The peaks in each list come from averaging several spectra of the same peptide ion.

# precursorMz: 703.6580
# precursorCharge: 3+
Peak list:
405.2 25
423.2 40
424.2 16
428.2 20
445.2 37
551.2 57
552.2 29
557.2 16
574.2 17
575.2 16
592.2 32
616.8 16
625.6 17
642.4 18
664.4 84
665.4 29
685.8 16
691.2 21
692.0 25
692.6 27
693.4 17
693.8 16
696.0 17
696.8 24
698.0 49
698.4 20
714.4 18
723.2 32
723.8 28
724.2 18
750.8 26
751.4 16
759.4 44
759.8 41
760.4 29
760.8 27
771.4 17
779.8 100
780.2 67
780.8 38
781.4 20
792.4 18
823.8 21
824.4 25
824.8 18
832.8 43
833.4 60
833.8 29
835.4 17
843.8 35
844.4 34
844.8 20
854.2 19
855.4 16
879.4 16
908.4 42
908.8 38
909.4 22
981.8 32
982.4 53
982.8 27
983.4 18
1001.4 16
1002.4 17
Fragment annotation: 779.8 is b14^2+; 664.4 is y5; 551.2 is y4; 982.4 is b17^2+; 698.0 is prec-18^3+; 759.4 is y12^2+; 832.8 is y13^2+; 908.4 is b16^2+; 423.2 is y3; 445.2 is b5; 843.8 is b15^2+; 723.2 is b13^2+; 592.2 is b6; 665.4 is y5 M+1; 405.2 is y3-18; 428.2 is b5-17; 642.4 is y10^2+; 792.4 is y6; 574.2 is b6-18; 879.4 is y7
Assignment: GSSNVFSM[Oxidation]FEQSQIQEFK
Reliability: 99%
Modified residues: oxidation on M8; Monoisotopic mass: 2107.9521 Da; Explained intensity: 43%; Bond coverage: 10 of 17; Order not fixed by the main ion series: G1-V5, S7-M8, F9-Q11

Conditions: organism=Danio rerio. Note that fragmentation was by CID. MS2 resolution: low (0.5 m/z tolerance).